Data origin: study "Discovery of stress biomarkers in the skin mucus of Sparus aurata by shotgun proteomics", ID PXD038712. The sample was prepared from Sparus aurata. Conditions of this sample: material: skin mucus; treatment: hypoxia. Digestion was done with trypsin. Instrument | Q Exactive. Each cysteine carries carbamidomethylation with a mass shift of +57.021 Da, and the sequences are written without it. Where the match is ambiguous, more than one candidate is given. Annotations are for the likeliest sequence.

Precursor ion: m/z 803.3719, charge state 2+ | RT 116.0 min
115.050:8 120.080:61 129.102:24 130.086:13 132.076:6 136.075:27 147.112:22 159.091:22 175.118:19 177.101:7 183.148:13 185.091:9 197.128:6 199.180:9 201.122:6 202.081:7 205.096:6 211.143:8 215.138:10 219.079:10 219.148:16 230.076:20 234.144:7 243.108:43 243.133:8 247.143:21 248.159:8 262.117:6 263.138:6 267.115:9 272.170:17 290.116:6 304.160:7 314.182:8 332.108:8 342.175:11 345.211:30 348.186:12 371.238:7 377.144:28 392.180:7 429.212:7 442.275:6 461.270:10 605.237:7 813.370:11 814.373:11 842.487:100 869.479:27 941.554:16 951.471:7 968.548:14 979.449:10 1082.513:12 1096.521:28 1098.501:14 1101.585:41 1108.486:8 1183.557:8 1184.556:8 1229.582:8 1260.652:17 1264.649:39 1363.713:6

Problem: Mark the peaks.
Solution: 120.080 (immonium F), 129.102 (y1-H2O), 130.086 (y1-NH3), 136.075 (immonium Y), 147.112 (y1), 202.081 (a2), 230.076 (b2), 248.159 (y2), 345.211 (y3), 377.144 (b3), 951.471 (y8), 1082.513 (y9), 1229.582 (y10)

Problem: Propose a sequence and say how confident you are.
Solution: NDFFMENSYLPTK, probability 90%
Likely interfering peptide: GGQVYCVPIGGMLVR (2+, m/z 803.42): 115.050 (b2), 175.118 (y1), 243.108 (b3), 342.175 (b4), 842.487 (y8), 941.554 (y9), 1101.585 (y10), 1264.649 (y11), 1363.713 (y12)